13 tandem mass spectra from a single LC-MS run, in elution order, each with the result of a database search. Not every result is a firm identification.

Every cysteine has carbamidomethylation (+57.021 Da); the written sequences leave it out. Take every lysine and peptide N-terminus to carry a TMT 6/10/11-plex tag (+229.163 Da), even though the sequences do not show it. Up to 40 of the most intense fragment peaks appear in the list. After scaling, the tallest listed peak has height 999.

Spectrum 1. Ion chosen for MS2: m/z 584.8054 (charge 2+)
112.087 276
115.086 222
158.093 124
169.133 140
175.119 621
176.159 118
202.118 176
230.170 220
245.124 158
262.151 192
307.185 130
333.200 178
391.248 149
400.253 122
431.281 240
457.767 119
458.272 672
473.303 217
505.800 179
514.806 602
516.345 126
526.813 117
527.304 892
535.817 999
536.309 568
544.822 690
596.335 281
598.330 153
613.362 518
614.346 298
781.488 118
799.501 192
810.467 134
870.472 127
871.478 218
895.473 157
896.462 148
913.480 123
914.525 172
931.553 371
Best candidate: SRAS[+79.9663]PVSR - confident, 98%
Matched peaks: {"535.817": "p-H3PO4++", "527.304": "b3-NH3", "458.272": "y4", "175.119": "y1", "613.362": "b4-H3PO4", "112.087": "imm(R-NH3)", "230.170": "whole tag", "473.303": "b2", "262.151": "y2", "245.124": "y2-NH3", "598.330": "y6-H3PO4", "307.185": "b4-H3PO4++", "516.345": "a3", "158.093": "y1-NH3"}

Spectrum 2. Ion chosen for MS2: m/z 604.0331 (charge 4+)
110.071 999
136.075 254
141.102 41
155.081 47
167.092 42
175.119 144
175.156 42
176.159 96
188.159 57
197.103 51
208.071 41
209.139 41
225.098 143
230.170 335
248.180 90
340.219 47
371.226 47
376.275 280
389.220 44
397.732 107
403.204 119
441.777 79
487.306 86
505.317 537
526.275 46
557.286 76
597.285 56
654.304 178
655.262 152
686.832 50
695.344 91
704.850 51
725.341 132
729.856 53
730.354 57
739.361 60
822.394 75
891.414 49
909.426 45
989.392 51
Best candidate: RRHDSVENS[+79.9663]DS[+79.9663]HVEK - tentative, 40% / RRHDS[+79.9663]VENS[+79.9663]DSHVEK - doubtful, 25% / RRHDS[+79.9663]VENSDS[+79.9663]HVEK - doubtful, 25%
Matched peaks, assuming the first: {"110.071": "imm(H)", "505.317": "y2", "230.170": "whole tag", "376.275": "y1", "397.732": "b4++", "487.306": "y2-H2O", "891.414": "y5-NH3", "371.226": "y4++", "340.219": "b3++", "389.220": "b4-NH3++"}

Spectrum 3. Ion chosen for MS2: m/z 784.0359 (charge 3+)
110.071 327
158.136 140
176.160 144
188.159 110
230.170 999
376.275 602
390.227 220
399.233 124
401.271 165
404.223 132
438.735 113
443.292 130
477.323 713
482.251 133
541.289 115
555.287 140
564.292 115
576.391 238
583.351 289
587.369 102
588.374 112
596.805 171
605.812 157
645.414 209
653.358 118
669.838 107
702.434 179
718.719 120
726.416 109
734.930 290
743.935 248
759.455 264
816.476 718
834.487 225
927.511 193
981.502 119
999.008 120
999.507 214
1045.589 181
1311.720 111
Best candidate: GRAS[+79.9663]SHSSQTQGGGS[+79.9663]VTK - leaning, 70% / GRASS[+79.9663]HSSQTQGGGS[+79.9663]VTK - doubtful, 25%
Matched peaks, assuming the first: {"230.170": "whole tag", "816.476": "y7-H3PO4", "477.323": "y2", "376.275": "y1", "110.071": "imm(H)", "583.351": "b4-H3PO4", "759.455": "y6-H3PO4", "576.391": "y3", "645.414": "y4-H3PO4", "1045.589": "y9-H3PO4", "702.434": "y5-H3PO4", "605.812": "b10-H3PO4++", "555.287": "b9-H3PO4++", "404.223": "b6-H3PO4++", "443.292": "b2", "981.502": "b8-H3PO4", "669.838": "b11-H3PO4++"}

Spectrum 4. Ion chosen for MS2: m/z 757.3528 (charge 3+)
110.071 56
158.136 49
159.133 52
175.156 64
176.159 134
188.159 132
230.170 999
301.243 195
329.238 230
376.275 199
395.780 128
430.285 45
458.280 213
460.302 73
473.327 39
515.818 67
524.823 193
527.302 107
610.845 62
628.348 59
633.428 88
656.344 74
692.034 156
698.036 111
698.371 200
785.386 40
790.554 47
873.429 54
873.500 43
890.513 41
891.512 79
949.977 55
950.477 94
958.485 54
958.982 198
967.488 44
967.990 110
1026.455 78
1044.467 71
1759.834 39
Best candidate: VES[+79.9663]EES[+79.9663]GDEEGKK - confident, 99%
Matched peaks: {"230.170": "whole tag", "329.238": "b1", "458.280": "b2", "376.275": "y1", "301.243": "a1", "524.823": "y5++", "395.780": "y3++", "527.302": "b3-H3PO4", "656.344": "b4-H3PO4", "460.302": "y4++", "515.818": "y5-H2O++", "610.845": "y7++", "790.554": "y3", "430.285": "a2", "785.386": "b5-H3PO4"}

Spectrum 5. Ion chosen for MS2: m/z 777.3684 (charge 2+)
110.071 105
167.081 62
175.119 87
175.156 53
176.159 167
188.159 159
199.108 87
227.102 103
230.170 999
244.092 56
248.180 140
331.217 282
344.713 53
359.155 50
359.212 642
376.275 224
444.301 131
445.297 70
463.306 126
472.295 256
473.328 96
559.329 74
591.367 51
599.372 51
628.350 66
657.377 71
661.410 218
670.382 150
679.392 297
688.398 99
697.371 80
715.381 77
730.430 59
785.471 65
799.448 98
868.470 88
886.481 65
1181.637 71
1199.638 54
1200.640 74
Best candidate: EISS[+79.9663]S[+79.9663]PTSK - leaning, 80% / EISS[+79.9663]SPT[+79.9663]SK - doubtful, 15%
Matched peaks, assuming the first: {"230.170": "whole tag", "359.212": "b1", "331.217": "a1", "472.295": "b2", "376.275": "y1", "661.410": "y4", "444.301": "a2", "463.306": "y2", "559.329": "b3", "445.297": "y2-H2O", "628.350": "b4-H3PO4", "730.430": "y5-H3PO4"}

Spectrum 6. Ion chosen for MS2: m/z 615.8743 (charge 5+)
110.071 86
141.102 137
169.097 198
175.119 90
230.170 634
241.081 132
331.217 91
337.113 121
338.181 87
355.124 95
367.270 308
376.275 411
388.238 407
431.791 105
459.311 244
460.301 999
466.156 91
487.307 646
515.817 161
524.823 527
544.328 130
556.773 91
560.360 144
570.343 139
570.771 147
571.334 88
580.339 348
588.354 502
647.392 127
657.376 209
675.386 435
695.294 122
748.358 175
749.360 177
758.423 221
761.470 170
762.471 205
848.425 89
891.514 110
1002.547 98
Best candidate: TGVTSTS[+79.9663]DS[+79.9663]EEEGDDQEGEKK - tentative, 60% / TGVTST[+79.9663]SDS[+79.9663]EEEGDDQEGEKK - doubtful, 15% / TGVTST[+79.9663]S[+79.9663]DSEEEGDDQEGEKK - doubtful, 15%
Matched peaks, assuming the first: {"460.301": "y4++", "487.307": "b3", "230.170": "whole tag", "524.823": "y5++", "588.354": "b4", "675.386": "b5", "376.275": "y1", "388.238": "b2", "580.339": "y6-NH3++", "367.270": "y2++", "459.311": "a3", "758.423": "b6-H2O", "657.376": "b5-H2O", "515.817": "y5-H2O++", "560.360": "a4", "570.343": "b4-H2O", "544.328": "int GEK", "647.392": "a5", "431.791": "y3++", "331.217": "b1"}

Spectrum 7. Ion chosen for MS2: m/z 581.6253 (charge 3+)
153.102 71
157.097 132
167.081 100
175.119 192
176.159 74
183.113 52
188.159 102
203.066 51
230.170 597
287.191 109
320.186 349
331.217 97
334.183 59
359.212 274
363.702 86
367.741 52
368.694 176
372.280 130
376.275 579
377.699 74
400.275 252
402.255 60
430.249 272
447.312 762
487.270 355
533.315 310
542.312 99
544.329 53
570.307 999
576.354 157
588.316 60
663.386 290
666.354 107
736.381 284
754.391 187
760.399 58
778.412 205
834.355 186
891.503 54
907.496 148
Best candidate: EAGT[+79.9663]PSLDSEAK - leaning, 80% / EAGTPS[+79.9663]LDSEAK - doubtful, 20%
Matched peaks, assuming the first: {"570.307": "b4-H3PO4", "447.312": "y2", "230.170": "whole tag", "376.275": "y1", "487.270": "b3", "663.386": "y4", "359.212": "b1", "430.249": "b2", "778.412": "y5", "754.391": "b6-H3PO4", "834.355": "b6-H2O", "576.354": "y3", "331.217": "a1", "402.255": "a2", "760.399": "y5-H2O", "891.503": "y6", "203.066": "int DS"}

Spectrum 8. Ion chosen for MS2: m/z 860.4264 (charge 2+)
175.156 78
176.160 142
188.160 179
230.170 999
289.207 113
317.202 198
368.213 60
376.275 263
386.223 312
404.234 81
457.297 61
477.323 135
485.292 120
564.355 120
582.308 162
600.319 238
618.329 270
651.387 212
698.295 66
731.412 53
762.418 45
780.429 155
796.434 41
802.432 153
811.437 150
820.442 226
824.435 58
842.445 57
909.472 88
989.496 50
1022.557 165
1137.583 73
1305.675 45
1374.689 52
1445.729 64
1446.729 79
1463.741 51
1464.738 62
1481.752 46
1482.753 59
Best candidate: SS[+79.9663]VDLEESSTK - confident, 99%
Matched peaks: {"230.170": "whole tag", "386.223": "b2-H3PO4", "376.275": "y1", "600.319": "b4-H3PO4", "651.387": "y4", "317.202": "b1", "1022.557": "y7", "780.429": "y5", "811.437": "p-H3PO4++", "477.323": "y2", "564.355": "y3", "485.292": "b3-H3PO4", "289.207": "a1", "909.472": "y6", "1137.583": "y8", "698.295": "b4", "842.445": "b6-H3PO4", "762.418": "y5-H2O", "1305.675": "y10-H3PO4"}

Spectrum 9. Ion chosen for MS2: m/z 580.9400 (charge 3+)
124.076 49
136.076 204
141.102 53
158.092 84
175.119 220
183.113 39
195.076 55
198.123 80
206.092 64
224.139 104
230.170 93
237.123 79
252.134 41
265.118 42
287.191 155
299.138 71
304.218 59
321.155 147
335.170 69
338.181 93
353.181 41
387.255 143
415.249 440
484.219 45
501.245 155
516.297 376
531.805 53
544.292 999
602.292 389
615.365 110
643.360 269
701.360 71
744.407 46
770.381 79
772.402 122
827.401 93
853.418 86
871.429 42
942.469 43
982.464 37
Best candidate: GQEVETS[+79.9663]VTYYR - fairly confident, 85% / GQEVET[+79.9663]SVTYYR - doubtful, 10%
Matched peaks, assuming the first: {"544.292": "b3", "415.249": "b2", "602.292": "y4", "516.297": "a3", "643.360": "b4", "175.119": "y1", "136.076": "imm(Y)", "501.245": "y3", "287.191": "b1", "321.155": "y2-NH3", "387.255": "a2", "772.402": "b5", "615.365": "a4", "338.181": "y2", "230.170": "whole tag", "158.092": "y1-NH3", "770.381": "y6-H3PO4", "237.123": "int TY-CO", "701.360": "y5", "744.407": "a5", "484.219": "y3-NH3", "942.469": "b7-H3PO4", "265.118": "int TY", "871.429": "y7-H3PO4"}

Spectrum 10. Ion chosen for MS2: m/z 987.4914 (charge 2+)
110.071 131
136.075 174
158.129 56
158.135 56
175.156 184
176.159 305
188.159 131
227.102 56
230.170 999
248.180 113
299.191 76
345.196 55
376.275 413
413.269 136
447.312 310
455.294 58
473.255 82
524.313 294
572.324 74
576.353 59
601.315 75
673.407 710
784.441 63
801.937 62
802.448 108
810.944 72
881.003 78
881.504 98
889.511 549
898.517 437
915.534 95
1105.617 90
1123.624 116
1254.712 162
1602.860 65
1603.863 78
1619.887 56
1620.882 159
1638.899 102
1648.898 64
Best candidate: S[+79.9663]RS[+79.9663]PLELEPEAK - confident, 99%
Matched peaks: {"230.170": "whole tag", "673.407": "y4", "376.275": "y1", "447.312": "y2", "1254.712": "y9", "802.448": "y5", "915.534": "y6", "784.441": "y5-H2O", "576.353": "y3", "455.294": "b2-H3PO4"}

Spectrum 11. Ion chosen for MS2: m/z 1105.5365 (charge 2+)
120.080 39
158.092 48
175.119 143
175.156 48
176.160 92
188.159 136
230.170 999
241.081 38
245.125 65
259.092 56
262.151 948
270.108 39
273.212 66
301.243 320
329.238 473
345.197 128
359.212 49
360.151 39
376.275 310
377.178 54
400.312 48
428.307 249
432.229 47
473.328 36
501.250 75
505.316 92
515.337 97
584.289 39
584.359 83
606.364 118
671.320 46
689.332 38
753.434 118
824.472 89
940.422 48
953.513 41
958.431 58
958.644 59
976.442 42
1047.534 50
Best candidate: VVSS[+79.9663]TSEEEEAFTEK - tentative, 55% / VVSST[+79.9663]SEEEEAFTEK - doubtful, 20% / VVSSTS[+79.9663]EEEEAFTEK - doubtful, 15%
Matched peaks, assuming the first: {"230.170": "whole tag", "329.238": "b1", "301.243": "a1", "376.275": "y1", "428.307": "b2", "753.434": "y4", "606.364": "y3", "515.337": "b3", "505.316": "y2", "824.472": "y5", "584.359": "b4-H3PO4", "400.312": "a2", "953.513": "y6", "120.080": "imm(F)"}

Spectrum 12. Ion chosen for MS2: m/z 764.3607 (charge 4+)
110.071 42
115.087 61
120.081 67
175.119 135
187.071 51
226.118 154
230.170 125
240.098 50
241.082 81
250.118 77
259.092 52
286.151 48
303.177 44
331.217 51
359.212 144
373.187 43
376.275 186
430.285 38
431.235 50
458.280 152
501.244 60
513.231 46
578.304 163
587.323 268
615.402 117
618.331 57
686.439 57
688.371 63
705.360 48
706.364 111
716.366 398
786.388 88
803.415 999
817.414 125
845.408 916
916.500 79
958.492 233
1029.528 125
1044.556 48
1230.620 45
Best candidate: EVEEELATSGGQS[+79.9663]PTGEQIPQFQQR - leaning, 65% / EVEEELATS[+79.9663]GGQSPTGEQIPQFQQR - doubtful, 15% / EVEEELATSGGQSPT[+79.9663]GEQIPQFQQR - doubtful, 10% / EVEEELAT[+79.9663]SGGQSPTGEQIPQFQQR - doubtful, 5%
Matched peaks, assuming the first: {"803.415": "y6", "845.408": "b5", "716.366": "b4", "587.323": "b3", "958.492": "b6", "578.304": "y4", "226.118": "int PQ", "458.280": "b2", "359.212": "b1", "175.119": "y1", "1029.528": "b7", "817.414": "a5", "230.170": "whole tag", "706.364": "y5", "786.388": "y6-NH3", "241.082": "int EE-H2O", "916.500": "y7", "120.081": "imm(F)", "688.371": "a4", "501.244": "int PQFQ", "259.092": "int EE", "187.071": "int GE", "331.217": "a1", "431.235": "y3", "286.151": "y2-NH3", "1044.556": "y8", "513.231": "int PTGEQ", "1230.620": "y10", "303.177": "y2", "373.187": "int PQF", "430.285": "a2"}

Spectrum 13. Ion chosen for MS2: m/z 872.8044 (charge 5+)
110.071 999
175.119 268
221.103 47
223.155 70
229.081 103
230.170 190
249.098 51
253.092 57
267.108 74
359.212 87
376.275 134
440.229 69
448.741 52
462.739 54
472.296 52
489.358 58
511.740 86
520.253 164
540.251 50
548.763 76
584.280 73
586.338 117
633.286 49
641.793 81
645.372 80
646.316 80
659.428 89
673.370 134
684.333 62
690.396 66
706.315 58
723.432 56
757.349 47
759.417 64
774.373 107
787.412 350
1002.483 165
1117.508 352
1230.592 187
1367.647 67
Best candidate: ELNSNHDGADETS[+79.9663]EKEQQEAIEHIDEVQNEIDR - tentative, 60% / ELNSNHDGADET[+79.9663]SEKEQQEAIEHIDEVQNEIDR - doubtful, 35%
Matched peaks, assuming the first: {"110.071": "imm(H)", "1117.508": "y9", "787.412": "b5", "175.119": "y1", "230.170": "whole tag", "1230.592": "y10", "1002.483": "y8", "520.253": "b7++", "673.370": "b4", "586.338": "b3", "774.373": "y6", "359.212": "b1", "511.740": "b7-NH3++", "641.793": "b10++", "646.316": "y5", "645.372": "a4", "548.763": "b8++", "267.108": "int EH", "584.280": "b9++", "1367.647": "y11", "759.417": "a5", "684.333": "y11++", "706.315": "b11++", "253.092": "int HD", "462.739": "b6++", "472.296": "b2", "249.098": "int EH-H2O", "540.251": "b8-NH3++", "633.286": "b10-NH3++", "757.349": "y6-NH3"}

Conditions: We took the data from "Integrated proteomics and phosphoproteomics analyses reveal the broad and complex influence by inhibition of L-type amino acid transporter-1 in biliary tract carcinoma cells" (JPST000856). The sample originates from Homo sapiens. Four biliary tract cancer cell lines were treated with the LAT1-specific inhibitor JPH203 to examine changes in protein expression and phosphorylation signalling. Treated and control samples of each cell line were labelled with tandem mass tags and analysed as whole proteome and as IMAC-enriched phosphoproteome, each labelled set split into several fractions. Sample conditions: strain: KKU-100; material: biliary tract cancer cells; extract: IMAC phosphopeptide enrichment. Digestion was done with trypsin. These spectra were measured on Q Exactive.